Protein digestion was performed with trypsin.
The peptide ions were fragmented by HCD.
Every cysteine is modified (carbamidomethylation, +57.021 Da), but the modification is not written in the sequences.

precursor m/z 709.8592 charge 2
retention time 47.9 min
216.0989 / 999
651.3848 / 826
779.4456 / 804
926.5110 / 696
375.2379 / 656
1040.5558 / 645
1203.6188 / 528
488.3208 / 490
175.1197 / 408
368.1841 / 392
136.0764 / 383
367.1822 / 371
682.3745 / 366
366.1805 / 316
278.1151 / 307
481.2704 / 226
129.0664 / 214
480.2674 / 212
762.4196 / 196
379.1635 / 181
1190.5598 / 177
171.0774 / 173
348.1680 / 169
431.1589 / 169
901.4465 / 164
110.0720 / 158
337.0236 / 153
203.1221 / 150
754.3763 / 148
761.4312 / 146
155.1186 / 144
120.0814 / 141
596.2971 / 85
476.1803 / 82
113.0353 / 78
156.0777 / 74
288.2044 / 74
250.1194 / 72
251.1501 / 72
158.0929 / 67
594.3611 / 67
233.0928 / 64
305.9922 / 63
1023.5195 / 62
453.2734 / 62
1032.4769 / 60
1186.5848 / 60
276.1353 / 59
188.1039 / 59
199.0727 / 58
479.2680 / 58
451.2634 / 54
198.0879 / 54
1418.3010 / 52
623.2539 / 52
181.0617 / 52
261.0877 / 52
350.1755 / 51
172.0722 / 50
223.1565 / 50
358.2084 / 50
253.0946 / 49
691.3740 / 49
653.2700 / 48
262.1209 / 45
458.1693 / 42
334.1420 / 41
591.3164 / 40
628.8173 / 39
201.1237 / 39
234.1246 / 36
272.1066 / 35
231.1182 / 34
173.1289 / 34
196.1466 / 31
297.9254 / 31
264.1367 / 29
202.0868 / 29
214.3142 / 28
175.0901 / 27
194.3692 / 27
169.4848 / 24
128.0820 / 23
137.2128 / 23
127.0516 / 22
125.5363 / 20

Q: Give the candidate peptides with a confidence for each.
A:
1. TNYNFQYISLR (very strong)

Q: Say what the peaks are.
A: b2+ 216.0989; y5+ 651.3848; y6+ 779.4456; y7+ 926.5110; y3+ 375.2379; y8+ 1040.5558; y9+ 1203.6188; y4+ 488.3208; y1+ 175.1197; imm. Y 136.0764; internal NY 278.1151; y6-NH3+ 762.4196; b3+ 379.1635; y6-H2O+ 761.4312; imm. F 120.0814; b4-NH3+ 476.1803; y2+ 288.2044; internal NY-CO 250.1194; y1-NH3+ 158.0929; y9-NH3+ 1186.5848; internal FQ 276.1353; a2+ 188.1039; b2-NH3+ 199.0727; b2-H2O+ 198.0879; b5-NH3+ 623.2539; y3-NH3+ 358.2084; internal NF 262.1209; internal IS 201.1237; internal NF-CO 234.1246; internal IS-CO 173.1289

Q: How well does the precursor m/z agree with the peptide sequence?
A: That is an error of +3.4 ppm, since the calculated m/z is 709.8568.

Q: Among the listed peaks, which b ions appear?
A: b2 and b3.

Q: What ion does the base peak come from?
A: The ion b2+ accounts for m/z 216.0989: the first 2 residues (TN), charge 1+.

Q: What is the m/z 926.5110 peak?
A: The signal at m/z 926.5110 corresponds to y7+, namely the last 7 residues (FQYISLR), charge 1+.